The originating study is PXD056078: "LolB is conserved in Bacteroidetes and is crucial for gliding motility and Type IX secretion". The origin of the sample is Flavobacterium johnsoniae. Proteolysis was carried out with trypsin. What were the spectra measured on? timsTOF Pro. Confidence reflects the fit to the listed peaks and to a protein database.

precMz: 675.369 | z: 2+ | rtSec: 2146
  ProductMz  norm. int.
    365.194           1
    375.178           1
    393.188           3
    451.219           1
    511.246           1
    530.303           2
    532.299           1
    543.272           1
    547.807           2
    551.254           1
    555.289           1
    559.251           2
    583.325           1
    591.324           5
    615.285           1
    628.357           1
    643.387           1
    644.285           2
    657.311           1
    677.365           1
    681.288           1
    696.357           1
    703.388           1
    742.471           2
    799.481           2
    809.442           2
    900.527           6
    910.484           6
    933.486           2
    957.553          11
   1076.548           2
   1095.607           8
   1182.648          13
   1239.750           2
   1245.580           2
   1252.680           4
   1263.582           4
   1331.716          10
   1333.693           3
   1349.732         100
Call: PASHGTGVIAGGAVR
Estimated confidence: 99%
Lower-ranked matches: none
Calculated monoisotopic mass: 1348.7211 Da | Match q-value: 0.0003 | Protein: Small ribosomal subunit protein uS5 (rpsE, A0A1J7BX65) | Taxon: Flavobacterium johnsoniae | Measured neutral mass: 1348.723 Da | Cleavage: one end was not made by the enzyme | Order not shown by the fragments: A10-A13, V14-R15
Fragment assignments: 365.194 [a4] | 375.178 [b4-H2O] | 393.188 [b4] | 530.303 [y6] | 547.807 [y12++] | 551.254 [b6] | 591.324 [y13++] | 643.387 [y7] | 742.471 [y8] | 799.481 [y9] | 900.527 [y10] | 957.553 [y11] | 1076.548 [b13] | 1252.680 [y14] | 1349.732 [p]